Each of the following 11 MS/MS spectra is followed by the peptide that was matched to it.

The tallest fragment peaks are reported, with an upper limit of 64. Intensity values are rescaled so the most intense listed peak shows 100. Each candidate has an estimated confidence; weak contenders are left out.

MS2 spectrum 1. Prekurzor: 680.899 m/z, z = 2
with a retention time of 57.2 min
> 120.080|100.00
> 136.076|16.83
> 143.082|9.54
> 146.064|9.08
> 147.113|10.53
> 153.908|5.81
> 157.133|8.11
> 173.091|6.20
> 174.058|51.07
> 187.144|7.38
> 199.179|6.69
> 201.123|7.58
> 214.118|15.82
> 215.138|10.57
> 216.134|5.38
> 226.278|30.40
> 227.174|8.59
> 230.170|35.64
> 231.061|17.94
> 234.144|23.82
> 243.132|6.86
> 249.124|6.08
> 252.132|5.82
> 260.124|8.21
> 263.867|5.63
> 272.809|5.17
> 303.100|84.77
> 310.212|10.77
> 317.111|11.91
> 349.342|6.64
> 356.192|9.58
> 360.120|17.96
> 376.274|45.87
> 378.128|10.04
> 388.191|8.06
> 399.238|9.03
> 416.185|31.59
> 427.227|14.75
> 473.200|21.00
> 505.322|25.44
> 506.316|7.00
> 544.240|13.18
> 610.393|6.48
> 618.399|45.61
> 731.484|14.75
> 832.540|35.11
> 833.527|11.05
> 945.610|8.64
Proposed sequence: (ac)-MELITILEK(tmt)
Confidence: 99%
Mods: acetylation on the N-terminus and a TMT 6/10/11-plex tag on K9
Organism: Homo sapiens
Peaks accounted for:
303.100: b2
174.058: b1
376.274: y1
618.399: y3
230.170: tag ion
832.540: y5
416.185: b3
505.322: y2
731.484: y4
215.138: int(IT)
146.064: a1
945.610: y6
227.174: int(LI)
388.191: a3
187.144: int(IT-CO)
243.132: int(EL)
199.179: int(LI-CO)

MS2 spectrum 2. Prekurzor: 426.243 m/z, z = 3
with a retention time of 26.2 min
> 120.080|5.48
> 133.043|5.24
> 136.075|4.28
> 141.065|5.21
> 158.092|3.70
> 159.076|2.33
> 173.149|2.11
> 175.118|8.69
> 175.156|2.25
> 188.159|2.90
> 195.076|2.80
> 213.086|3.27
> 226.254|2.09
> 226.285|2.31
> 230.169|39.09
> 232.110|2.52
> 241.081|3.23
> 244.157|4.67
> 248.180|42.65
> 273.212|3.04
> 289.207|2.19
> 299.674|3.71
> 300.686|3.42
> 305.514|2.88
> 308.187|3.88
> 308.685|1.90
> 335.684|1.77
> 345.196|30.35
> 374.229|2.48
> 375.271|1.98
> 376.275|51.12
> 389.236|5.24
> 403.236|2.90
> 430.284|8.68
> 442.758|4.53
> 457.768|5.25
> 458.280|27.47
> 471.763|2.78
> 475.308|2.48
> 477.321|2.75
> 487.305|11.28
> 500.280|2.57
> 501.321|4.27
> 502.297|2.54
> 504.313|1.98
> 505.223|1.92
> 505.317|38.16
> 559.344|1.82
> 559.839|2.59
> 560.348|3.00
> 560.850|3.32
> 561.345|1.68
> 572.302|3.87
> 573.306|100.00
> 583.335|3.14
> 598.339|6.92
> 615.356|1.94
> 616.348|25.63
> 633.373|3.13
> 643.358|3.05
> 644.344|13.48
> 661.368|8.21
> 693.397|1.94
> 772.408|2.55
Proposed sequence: (tmt)-DLDAQEK(tmt)
Confidence: 98%
Mods: a TMT 6/10/11-plex tag on the N-terminus and a TMT 6/10/11-plex tag on K7
Organism: Homo sapiens
Peaks accounted for:
573.306: b3
376.275: y1
230.169: tag ion
505.317: y2
345.196: b1
458.280: b2
616.348: y3-NH3
644.344: b4
487.305: y2-H2O
430.284: a2
244.157: y2-H2O++
308.187: y3-H2O++
633.373: y3
772.408: b5

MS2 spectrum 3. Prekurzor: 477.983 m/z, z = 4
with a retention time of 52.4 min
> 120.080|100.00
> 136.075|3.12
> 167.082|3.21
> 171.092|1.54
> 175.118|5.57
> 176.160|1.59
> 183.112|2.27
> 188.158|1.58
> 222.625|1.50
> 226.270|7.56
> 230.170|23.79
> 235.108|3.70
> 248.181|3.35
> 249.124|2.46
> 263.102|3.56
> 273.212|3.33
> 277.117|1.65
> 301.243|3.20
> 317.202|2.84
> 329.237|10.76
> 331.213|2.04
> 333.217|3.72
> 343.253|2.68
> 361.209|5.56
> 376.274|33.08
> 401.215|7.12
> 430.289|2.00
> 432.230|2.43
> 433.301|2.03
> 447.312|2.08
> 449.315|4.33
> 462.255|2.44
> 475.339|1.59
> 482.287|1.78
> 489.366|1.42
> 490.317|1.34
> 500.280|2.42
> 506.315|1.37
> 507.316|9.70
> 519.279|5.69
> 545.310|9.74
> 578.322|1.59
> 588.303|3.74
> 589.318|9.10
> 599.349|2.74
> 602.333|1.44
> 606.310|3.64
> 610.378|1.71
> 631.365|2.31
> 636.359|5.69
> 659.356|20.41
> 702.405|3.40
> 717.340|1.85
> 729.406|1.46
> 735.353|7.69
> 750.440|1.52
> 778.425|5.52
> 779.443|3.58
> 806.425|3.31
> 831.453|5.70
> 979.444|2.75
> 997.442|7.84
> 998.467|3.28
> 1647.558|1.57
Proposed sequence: (tmt)-MTGSEFDFEEMK(tmt)
Confidence: 99%
Mods: a TMT 6/10/11-plex tag on the N-terminus and a TMT 6/10/11-plex tag on K12
Organism: Homo sapiens
Peaks accounted for:
120.080: imm. F
376.274: y1
230.170: tag ion
507.316: y2
997.442: b7
735.353: b5
519.279: b3
636.359: y3
361.209: b1
588.303: b4-H2O
333.217: a1
235.108: int(FD-CO)
606.310: b4
263.102: int(FD)
979.444: b7-H2O
249.124: int(EF-CO)
462.255: b2
717.340: b5-H2O
277.117: int(EF)

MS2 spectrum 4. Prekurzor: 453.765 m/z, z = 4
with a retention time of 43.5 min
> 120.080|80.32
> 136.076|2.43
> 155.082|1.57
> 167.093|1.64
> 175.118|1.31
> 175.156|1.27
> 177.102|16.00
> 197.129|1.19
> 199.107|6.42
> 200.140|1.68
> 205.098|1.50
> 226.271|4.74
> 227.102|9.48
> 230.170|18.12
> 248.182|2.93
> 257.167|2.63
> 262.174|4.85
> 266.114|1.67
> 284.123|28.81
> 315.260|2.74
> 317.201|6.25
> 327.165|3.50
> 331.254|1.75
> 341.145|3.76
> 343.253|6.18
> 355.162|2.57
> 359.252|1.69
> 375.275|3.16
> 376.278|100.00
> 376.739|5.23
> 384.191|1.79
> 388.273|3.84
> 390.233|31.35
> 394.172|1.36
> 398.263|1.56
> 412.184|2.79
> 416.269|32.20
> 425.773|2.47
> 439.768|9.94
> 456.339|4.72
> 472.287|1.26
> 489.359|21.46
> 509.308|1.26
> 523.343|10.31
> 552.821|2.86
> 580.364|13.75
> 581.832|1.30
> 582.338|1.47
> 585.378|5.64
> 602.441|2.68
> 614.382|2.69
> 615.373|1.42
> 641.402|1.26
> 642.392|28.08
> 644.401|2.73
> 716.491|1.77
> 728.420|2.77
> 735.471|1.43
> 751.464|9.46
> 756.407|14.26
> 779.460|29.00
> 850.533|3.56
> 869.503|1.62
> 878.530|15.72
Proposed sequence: (tmt)-LLEGHVPEGAGFK(tmt)
Confidence: 99%
Mods: a TMT 6/10/11-plex tag on the N-terminus and a TMT 6/10/11-plex tag on K13
Organism: Homo sapiens
Peaks accounted for:
376.278: y1
120.080: imm. F
390.233: b5++
779.460: b5
284.123: int(PEG)
642.392: b4
230.170: tag ion
177.102: int(GF-CO)
878.530: b6
580.364: y3
523.343: y2
439.768: b6++
227.102: int(PE)
751.464: a5
199.107: int(PE-CO)
343.253: b1
585.378: b3
262.174: y2++
456.339: b2
850.533: a6
552.821: b8++
412.184: int(PEGAG)
315.260: a1
355.162: int(PEGA)
359.252: y1-NH3
266.114: int(PEG-H2O)
205.098: int(GF)
197.129: int(VP)

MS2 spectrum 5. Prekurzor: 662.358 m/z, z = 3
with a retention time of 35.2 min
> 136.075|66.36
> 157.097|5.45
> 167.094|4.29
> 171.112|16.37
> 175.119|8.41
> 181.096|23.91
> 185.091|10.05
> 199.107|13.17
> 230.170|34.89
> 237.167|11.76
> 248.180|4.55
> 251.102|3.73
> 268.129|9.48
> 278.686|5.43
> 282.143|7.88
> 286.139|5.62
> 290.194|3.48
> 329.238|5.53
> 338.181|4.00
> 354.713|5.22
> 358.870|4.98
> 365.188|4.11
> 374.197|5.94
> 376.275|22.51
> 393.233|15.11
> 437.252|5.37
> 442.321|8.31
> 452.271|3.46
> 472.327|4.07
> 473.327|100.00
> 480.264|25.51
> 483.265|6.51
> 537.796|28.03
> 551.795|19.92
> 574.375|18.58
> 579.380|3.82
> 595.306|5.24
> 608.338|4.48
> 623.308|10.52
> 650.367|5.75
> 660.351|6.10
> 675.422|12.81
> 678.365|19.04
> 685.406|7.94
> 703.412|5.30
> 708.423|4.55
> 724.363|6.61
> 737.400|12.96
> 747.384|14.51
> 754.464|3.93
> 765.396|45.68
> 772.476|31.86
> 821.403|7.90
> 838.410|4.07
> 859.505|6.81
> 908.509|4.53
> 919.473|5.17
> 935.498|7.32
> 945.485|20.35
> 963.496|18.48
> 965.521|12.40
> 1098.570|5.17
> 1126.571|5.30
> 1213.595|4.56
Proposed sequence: (tmt)-YSPTSPTYSPTTPK(tmt)
Confidence: 99%
Mods: a TMT 6/10/11-plex tag on the N-terminus and a TMT 6/10/11-plex tag on K14
Organism: Homo sapiens
Peaks accounted for:
473.327: y2
136.075: imm. Y
765.396: b5
230.170: tag ion
772.476: y5
480.264: b2
181.096: int(PT-H2O)
376.275: y1
945.485: b7-H2O
678.365: b4
574.375: y3
963.496: b7
171.112: int(PT-CO)
393.233: b1
747.384: b5-H2O
199.107: int(PT)
737.400: a5
675.422: y4
237.167: y2++
185.091: int(SP)
268.129: int(SPT-H2O)
935.498: a7
859.505: y6
660.351: b4-H2O
650.367: a4
286.139: int(SPT)
157.097: int(SP-CO)
278.686: y3-H2O++
1213.595: b9
754.464: y5-H2O
251.102: int(YS)
452.271: a2

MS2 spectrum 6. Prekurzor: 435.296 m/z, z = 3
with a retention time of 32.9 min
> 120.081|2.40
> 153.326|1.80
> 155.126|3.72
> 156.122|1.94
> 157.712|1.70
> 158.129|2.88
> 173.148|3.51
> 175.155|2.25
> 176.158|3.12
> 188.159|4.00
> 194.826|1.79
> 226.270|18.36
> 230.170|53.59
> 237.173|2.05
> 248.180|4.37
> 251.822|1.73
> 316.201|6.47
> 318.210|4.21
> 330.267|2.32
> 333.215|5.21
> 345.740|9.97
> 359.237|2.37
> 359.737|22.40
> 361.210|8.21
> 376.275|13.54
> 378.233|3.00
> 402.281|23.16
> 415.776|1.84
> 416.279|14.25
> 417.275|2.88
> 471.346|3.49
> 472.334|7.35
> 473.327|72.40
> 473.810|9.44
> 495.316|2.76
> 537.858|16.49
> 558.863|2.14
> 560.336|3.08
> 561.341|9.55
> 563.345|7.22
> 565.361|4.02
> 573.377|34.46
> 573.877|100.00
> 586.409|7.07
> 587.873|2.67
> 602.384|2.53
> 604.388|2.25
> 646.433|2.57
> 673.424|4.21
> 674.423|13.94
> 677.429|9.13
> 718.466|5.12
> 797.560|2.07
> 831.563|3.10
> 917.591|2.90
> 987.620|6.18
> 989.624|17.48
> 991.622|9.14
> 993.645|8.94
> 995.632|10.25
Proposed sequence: (tmt)-VLYLLPK(tmt)
Confidence: 90%
Mods: a TMT 6/10/11-plex tag on the N-terminus and a TMT 6/10/11-plex tag on K7
Organism: Homo sapiens
Peaks accounted for:
473.327: y2
230.170: tag ion
376.275: y1
586.409: y3
718.466: b4
831.563: b5

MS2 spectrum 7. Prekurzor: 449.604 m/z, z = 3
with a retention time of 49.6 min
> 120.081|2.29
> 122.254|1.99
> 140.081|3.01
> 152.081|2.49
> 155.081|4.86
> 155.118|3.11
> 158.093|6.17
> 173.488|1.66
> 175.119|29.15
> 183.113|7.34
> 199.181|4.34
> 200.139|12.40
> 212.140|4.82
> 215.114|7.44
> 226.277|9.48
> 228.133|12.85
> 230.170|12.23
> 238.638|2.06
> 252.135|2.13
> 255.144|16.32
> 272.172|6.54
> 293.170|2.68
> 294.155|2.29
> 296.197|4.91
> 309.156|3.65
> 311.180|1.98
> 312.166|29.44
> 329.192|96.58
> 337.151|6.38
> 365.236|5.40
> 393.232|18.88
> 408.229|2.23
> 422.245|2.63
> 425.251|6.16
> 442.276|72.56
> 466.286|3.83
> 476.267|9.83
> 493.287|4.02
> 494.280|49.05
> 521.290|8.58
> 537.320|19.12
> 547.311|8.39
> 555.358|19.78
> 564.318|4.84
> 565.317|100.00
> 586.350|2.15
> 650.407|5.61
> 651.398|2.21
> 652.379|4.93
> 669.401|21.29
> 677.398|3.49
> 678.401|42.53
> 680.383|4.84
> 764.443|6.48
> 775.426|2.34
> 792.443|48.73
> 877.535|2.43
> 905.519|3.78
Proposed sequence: (tmt)-YTALNLIGPR
Confidence: 99%
Mods: a TMT 6/10/11-plex tag on the N-terminus
Organism: Homo sapiens
Peaks accounted for:
565.317: b3
329.192: y3
442.276: y4
494.280: b2
792.443: b5
678.401: b4
312.166: y3-NH3
175.119: y1
669.401: y6
555.358: y5
537.320: a3
393.232: b1
255.144: y2-NH3
228.133: int(LN)
200.139: int(LN-CO)
230.170: tag ion
476.267: b2-H2O
547.311: b3-H2O
272.172: y2
764.443: a5
158.093: y1-NH3
425.251: y4-NH3
650.407: a4
365.236: a1
652.379: y6-NH3
155.081: int(GP)
466.286: a2
905.519: b6
877.535: a6
311.180: y3-H2O

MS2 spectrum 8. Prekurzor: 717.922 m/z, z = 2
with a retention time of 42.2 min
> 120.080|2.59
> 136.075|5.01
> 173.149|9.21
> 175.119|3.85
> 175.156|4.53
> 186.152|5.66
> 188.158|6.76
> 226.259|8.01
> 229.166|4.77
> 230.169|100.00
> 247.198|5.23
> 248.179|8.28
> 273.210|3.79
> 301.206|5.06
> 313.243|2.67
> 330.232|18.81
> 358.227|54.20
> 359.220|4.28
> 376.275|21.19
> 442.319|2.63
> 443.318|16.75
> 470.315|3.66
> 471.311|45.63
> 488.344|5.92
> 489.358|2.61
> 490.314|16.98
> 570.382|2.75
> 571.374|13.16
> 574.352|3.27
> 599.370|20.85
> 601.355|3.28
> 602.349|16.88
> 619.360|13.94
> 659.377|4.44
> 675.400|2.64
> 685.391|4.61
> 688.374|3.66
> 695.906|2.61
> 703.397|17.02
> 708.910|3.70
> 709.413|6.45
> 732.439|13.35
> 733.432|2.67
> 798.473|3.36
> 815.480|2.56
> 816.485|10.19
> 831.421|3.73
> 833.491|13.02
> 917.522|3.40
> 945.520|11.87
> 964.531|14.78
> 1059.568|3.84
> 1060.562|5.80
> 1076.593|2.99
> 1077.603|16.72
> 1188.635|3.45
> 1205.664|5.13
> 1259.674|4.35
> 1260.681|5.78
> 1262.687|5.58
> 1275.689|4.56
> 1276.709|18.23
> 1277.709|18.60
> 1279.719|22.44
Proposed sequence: (tmt)-QLMTLENK(tmt)
Confidence: 99%
Mods: a TMT 6/10/11-plex tag on the N-terminus and a TMT 6/10/11-plex tag on K8
Organism: Homo sapiens
Peaks accounted for:
230.169: tag ion
358.227: b1
471.311: b2
376.275: y1
330.232: a1
703.397: b4
490.314: y2
602.349: b3
443.318: a2
1077.603: y7
964.531: y6
619.360: y3
732.439: y4
833.491: y5
945.520: b6
816.485: b5
709.413: precursor-NH3++
685.391: b4-H2O
1059.568: b7
708.910: precursor-H2O++
798.473: b5-H2O
601.355: y3-H2O
574.352: a3
675.400: a4
815.480: y5-H2O

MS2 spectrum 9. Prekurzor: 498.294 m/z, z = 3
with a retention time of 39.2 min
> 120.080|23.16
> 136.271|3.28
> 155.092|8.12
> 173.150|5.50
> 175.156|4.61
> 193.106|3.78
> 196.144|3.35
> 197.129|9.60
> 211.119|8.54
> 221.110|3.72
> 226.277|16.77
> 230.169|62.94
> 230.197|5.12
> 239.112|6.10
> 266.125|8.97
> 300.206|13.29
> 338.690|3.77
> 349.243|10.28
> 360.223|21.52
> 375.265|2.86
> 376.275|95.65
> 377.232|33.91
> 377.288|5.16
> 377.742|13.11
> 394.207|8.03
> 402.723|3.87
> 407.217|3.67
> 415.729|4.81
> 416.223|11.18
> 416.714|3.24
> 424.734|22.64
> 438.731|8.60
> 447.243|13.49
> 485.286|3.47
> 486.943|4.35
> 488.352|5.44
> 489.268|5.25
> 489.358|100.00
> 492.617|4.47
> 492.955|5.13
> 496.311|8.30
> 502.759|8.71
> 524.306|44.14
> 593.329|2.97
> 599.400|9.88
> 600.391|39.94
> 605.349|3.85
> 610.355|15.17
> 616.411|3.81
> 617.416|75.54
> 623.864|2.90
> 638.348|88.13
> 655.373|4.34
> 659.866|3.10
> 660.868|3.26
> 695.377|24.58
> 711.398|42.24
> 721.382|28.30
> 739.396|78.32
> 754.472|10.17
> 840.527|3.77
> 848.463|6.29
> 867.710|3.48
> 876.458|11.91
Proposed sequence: (tmt)-FFNTHQLK(tmt)
Confidence: 99%
Mods: a TMT 6/10/11-plex tag on the N-terminus and a TMT 6/10/11-plex tag on K8
Organism: Homo sapiens
Peaks accounted for:
489.358: y2
376.275: y1
638.348: b3
739.396: b4
617.416: y3
230.169: tag ion
524.306: b2
711.398: a4
600.391: y3-NH3
721.382: b4-H2O
120.080: imm. F
610.355: a3
377.742: y4++
876.458: b5
349.243: a1
754.472: y4
266.125: int(HQ)
502.759: b6++
438.731: b5++
211.119: int(TH-CO)
496.311: a2
848.463: a5
239.112: int(TH)
492.955: precursor-NH3+++ M+1
492.617: precursor-NH3+++
485.286: y6++

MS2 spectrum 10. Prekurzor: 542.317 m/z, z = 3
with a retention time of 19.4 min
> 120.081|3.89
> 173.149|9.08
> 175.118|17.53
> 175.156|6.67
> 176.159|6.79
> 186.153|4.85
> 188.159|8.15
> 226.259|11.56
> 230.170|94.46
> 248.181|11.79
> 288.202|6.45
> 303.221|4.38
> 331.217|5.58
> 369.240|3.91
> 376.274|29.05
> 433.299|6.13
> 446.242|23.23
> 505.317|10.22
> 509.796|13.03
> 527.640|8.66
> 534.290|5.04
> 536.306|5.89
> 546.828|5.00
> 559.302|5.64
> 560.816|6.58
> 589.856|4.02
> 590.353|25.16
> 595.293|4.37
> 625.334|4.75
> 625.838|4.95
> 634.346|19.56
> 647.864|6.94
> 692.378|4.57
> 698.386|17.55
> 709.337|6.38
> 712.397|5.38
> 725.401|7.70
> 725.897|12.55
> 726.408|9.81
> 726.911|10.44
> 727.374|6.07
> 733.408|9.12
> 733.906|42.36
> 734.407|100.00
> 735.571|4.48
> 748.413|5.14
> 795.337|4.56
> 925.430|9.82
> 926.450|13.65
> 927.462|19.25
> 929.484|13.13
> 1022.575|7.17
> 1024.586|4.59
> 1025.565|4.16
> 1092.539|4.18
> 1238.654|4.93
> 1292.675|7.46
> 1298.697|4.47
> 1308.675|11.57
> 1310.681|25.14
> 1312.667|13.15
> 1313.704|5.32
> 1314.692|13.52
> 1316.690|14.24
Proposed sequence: (tmt)-TDSK(tmt)TEEK(tmt)
Confidence: 98%
Mods: a TMT 6/10/11-plex tag on the N-terminus, a TMT 6/10/11-plex tag on K4 and a TMT 6/10/11-plex tag on K8
Organism: Homo sapiens
Peaks accounted for:
230.170: tag ion
376.274: y1
590.353: y6++
446.242: b2
505.317: y2
647.864: y7++
560.816: b6++
536.306: precursor-H2O+++
331.217: b1
546.828: y5++
625.838: b7++ M+1
625.334: b7++
303.221: a1

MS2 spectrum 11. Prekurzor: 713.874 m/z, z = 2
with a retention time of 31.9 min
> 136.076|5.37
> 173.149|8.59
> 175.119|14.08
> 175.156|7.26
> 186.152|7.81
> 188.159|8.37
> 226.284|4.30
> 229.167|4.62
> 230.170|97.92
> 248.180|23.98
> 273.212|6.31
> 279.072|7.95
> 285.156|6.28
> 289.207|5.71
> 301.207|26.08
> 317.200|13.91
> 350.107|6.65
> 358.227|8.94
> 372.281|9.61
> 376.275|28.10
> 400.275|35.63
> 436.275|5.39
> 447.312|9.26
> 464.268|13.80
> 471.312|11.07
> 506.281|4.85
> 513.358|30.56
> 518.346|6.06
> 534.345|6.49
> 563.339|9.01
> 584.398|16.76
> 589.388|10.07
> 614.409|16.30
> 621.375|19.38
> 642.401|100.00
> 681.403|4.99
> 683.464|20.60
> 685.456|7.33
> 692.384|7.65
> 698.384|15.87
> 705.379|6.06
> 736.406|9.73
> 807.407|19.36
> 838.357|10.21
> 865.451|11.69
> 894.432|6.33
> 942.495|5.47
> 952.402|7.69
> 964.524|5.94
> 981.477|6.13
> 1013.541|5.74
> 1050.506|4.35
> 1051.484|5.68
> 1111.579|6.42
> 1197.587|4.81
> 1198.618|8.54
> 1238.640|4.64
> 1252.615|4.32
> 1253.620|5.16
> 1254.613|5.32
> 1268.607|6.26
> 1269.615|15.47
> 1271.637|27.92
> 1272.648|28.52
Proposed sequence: (tmt)-FEC(cam)GDNVK(tmt)
Confidence: 90%
Mods: a TMT 6/10/11-plex tag on the N-terminus, carbamidomethylation on C3 and a TMT 6/10/11-plex tag on K8
Organism: Homo sapiens
Peaks accounted for:
230.170: tag ion
376.275: y1
838.357: b5
589.388: y3
952.402: b6
506.281: b2
1050.506: y7

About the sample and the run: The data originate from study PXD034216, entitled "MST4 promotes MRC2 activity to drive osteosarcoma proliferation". Organism: Homo sapiens. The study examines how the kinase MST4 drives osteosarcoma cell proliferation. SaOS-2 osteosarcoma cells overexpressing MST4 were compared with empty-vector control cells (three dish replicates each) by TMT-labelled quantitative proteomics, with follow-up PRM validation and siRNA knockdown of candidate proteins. Conditions of this sample: strain: SaOS-2; material: osteosarcoma cells; tmt mix: MST4 overexpression and empty vector control, three replicates each. Peptides were generated by digestion with trypsin. The measurements used Orbitrap Fusion as the mass spectrometer and HCD for fragmentation.